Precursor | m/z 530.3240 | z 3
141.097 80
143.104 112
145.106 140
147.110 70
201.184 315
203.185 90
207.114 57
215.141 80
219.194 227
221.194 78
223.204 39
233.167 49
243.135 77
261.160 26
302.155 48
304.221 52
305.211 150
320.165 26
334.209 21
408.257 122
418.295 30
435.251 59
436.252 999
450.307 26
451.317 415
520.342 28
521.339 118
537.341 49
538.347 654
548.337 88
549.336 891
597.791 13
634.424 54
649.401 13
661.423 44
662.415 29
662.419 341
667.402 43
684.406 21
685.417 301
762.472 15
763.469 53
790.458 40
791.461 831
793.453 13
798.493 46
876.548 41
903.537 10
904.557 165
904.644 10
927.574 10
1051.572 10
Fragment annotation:
451.317,y1
538.347,y2
685.417,y3
798.493,y4
436.252,b1
549.336,b2
662.419,b3
791.461,b4
520.342,y2-18
667.402,y3-18
334.209,y3-18^2
408.257,a1
521.339,a2
634.424,a3
763.469,a4
243.135,internal-LE
261.160,internal-LF
305.211,intact tag
Peptide: (itraq8)-MILELFSK(itraq8), probability 0.99
Elemental formula: C60[13C]14H125N15[15N]2O18S
Theoretical neutral mass: 1587.9520 Da
Precursor error: -1.1 ppm
Backbone bonds with an ion: 7 of 7
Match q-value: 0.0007
Protein match: Glutathione S-transferase omega-1 (GSTO1, P78417)
Taxon: Homo sapiens
Residues whose order the peaks leave open: none

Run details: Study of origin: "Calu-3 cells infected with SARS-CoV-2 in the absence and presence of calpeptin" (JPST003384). Origin (species): Homo sapiens. Proteolysis was carried out with trypsin. Instrument of acquisition: TripleTOF 5600.